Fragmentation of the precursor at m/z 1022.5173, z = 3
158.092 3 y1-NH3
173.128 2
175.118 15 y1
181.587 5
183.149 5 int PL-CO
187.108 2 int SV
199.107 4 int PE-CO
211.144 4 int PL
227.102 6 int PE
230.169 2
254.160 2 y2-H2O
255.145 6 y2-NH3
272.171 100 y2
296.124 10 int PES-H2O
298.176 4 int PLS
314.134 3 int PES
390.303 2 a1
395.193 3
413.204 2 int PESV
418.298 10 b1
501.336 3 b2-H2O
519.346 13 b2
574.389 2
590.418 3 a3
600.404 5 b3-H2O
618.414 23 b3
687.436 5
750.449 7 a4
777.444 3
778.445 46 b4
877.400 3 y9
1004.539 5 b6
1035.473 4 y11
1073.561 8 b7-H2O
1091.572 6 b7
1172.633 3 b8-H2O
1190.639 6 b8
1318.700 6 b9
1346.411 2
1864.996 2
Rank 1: (tmtpro)-LTVC(cam)PESVQPLSSQSLSASSSTGADPR (fairly high, 90%)
PTMs: a TMTpro tag on the N-terminus and carbamidomethylation on C4 | Molecular formula: C121[13C]7H214N34[15N]2O48S | Explained intensity: 93% | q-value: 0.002 | From protein: Chondroitin sulfate proteoglycan 4 (Cspg4, Q8VHY0) | Neutral mass: 3064.530 Da | Order not shown by the fragments: P5-E6, P10-L16, S17-A18, S19-D25

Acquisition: Biological source: Mus musculus. Digested with trypsin. What were the spectra measured on? Orbitrap Fusion Lumos.